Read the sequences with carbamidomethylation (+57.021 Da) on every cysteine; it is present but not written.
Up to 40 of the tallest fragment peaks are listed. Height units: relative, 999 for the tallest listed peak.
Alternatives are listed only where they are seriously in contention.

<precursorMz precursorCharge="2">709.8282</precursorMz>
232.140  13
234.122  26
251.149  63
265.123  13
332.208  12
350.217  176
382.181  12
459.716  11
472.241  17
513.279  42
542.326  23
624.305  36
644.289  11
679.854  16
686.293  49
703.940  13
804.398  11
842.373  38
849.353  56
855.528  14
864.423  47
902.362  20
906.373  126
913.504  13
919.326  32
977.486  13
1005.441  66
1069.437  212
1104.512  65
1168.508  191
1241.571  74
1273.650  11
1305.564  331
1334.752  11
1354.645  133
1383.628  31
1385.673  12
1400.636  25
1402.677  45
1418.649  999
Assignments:
  1418.649 precursor
  1305.564 y11
  1069.437 y9
  1168.508 y10
  350.217 b3
  906.373 y8
  1241.571 y11-CH4SO
  1005.441 y9-CH4SO
  1104.512 y10-CH4SO
  251.149 b2
  849.353 y7
  686.293 y6
  513.279 b4
  842.373 y8-CH4SO
  232.140 y2
  332.208 b3-H2O
Best match: IHVYGYSM[+15.9949]GYGR (0.99)
PTMs: oxidation on M8
Precursor error: -2.1 ppm
Explained intensity: 81%
Taxon: Mus musculus
Measured neutral mass: 1417.642 Da

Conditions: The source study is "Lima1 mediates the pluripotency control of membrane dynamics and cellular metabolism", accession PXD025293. The sample was taken from Mus musculus. Sample details: treatment: proximity-dependent biotinylation of Lima1 interactors; extract: anti-biotin antibody enrichment of biotinylated peptides. Digestion of the proteins employed trypsin. Instrument for these spectra: timsTOF Pro. The peak lists were processed by MaxQuant, which moves fragments of known charge to their 1+ m/z.